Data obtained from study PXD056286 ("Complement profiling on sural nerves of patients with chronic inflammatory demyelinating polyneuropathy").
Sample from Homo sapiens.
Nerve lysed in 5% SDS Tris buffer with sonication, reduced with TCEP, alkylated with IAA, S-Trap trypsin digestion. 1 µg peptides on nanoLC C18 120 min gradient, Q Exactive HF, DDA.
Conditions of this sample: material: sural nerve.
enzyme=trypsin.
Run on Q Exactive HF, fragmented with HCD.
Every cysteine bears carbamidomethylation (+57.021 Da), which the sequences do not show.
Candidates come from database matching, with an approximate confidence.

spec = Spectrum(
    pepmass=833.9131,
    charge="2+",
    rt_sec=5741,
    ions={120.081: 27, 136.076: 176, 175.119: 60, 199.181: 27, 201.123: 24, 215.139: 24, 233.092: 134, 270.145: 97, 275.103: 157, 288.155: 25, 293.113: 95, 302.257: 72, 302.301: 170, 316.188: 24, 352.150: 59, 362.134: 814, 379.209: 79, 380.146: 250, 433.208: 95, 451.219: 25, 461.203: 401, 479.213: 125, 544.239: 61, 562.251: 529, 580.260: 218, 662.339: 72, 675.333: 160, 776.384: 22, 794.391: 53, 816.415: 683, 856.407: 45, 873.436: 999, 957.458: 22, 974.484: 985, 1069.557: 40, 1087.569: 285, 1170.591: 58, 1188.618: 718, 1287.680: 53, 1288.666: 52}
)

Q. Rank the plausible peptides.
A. [+42.0106]-SYSVTLTGPGPWGFR - 99%

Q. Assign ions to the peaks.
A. 120.08 immonium F, 136.08 immonium Y, 175.12 y(1), 201.12 VT internal, 215.14 TL internal, 270.15 SVT-H2O internal, 275.10 b(2)-H2O, 288.16 SVT internal, 293.11 b(2), 316.19 TLT internal, 352.15 a(3), 362.13 b(3)-H2O, 379.21 y(3), 380.15 b(3), 451.22 a(4), 461.20 b(4)-H2O, 479.21 b(4), 562.25 b(5)-H2O, 580.26 b(5), 662.34 y(5), 675.33 b(6)-H2O, 776.38 b(7)-H2O, 794.39 b(7), 816.42 y(7), 856.41 y(8)-NH3, 873.44 y(8), 957.46 y(9)-NH3, 974.48 y(9), 1069.56 y(10)-H2O, 1087.57 y(10), 1188.62 y(11), 1287.68 y(12)

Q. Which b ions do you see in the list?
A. b2, b3, b4, b5 and b7.